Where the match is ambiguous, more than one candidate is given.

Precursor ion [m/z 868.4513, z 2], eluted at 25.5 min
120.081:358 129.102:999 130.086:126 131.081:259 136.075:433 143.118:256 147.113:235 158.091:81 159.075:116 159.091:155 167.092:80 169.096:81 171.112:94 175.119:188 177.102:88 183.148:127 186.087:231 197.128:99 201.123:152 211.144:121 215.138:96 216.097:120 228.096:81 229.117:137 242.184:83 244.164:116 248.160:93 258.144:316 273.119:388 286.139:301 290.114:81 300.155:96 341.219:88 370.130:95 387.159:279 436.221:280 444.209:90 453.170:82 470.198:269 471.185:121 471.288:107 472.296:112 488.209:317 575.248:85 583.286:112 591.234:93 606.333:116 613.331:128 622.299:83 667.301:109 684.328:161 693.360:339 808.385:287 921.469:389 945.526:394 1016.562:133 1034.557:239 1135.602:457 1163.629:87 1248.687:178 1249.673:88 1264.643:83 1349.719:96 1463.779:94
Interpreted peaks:
147.113,y1 +K
248.160,y2 +T
436.221,y4 +GM
606.333,y6 +GI
693.360,y7 +S
808.385,y8 +D
921.469,y9 +I
1034.557,y10 +I
1135.602,y11 +T
1248.687,y12 +L
1463.779,y14 +NT
159.075,b1 +[+57.0215]-T
273.119,b2 +N
387.159,b3 +N
488.209,b4 +T
129.102,y1-H2O
130.086,y1-NH3
470.198,b4-H2O
471.185,b4-NH3
583.286,b5-H2O
684.328,b6-H2O
131.081,a1
143.118,internal-GI-CO
171.112,internal-GI
197.128,internal-TL-H2O
201.123,internal-ID-CO
215.138,internal-TL
216.097,internal-NT
229.117,internal-ID
258.144,internal-SGI
290.114,internal-GMT
Match: [+57.0215]-TNNTLTIIDSGIGMTK (70%); else none of these (30%)
Observed mass: 1734.888 Da

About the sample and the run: The biological source of the sample is Arabidopsis thaliana. Conditions of this sample: material: anthers; time: flower stage 12-15; extract: immunoprecipitate. The sample was digested using trypsin. Data were collected with HCD fragmentation on LTQ.